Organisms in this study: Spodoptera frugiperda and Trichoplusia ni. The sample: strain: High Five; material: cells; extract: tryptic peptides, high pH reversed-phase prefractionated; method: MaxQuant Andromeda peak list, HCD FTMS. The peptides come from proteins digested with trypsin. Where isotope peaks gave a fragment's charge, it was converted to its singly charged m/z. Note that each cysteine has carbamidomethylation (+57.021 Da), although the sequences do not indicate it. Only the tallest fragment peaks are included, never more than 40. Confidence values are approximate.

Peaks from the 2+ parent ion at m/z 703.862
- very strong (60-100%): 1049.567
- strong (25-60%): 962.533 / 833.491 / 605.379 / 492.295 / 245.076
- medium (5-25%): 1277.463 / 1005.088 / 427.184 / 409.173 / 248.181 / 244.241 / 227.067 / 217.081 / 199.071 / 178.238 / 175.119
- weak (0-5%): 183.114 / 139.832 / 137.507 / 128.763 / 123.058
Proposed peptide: EDISEEVLGFLR [0.99]
Formula: C62H99N15O22
Calculated monoisotopic mass: 1405.7089 Da
Share of listed intensity explained: 78%
Bond coverage: 7 of 11
Organism: Trichoplusia ni
Precursor neutral mass: 1405.709 Da
Annotation:
- y1, 175.119
- y4, 492.295
- y5, 605.379
- y7, 833.491
- y8, 962.533
- y9, 1049.567
- b2, 245.076
- b2-H2O, 227.067
- b4-H2O, 427.184
- a2, 217.081